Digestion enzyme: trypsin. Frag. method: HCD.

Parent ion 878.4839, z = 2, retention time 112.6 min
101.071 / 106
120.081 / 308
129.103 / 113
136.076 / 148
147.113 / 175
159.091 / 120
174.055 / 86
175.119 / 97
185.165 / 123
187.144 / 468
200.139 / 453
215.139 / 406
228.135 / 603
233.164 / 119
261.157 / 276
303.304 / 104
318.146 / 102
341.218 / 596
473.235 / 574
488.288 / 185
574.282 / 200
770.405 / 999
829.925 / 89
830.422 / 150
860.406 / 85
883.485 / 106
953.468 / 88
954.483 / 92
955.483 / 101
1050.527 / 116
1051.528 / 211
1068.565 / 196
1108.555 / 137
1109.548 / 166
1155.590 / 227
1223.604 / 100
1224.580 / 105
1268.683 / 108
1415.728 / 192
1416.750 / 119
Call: NLIFLSGQIPVTPDNK, 99%
Modifications: none
Formula: C80H130N20O24
Calculated mass: 1754.9567 Da
Matched intensity: 62%
Bonds covered: 11 of 15
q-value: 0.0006
Precursor neutral mass: 1754.953 Da
Cleavage: one end was not made by the enzyme
Peak identities:
770.41 → y7
228.14 → b2
341.22 → b3
473.24 → y4
200.14 → a2
120.08 → imm. F
261.16 → y2
1155.59 → y11
1051.53 → y10-NH3
574.28 → y5
1068.57 → y10
488.29 → b4
147.11 → y1
129.10 → y1-H2O
1268.68 → y12
101.07 → imm. Q
883.49 → y8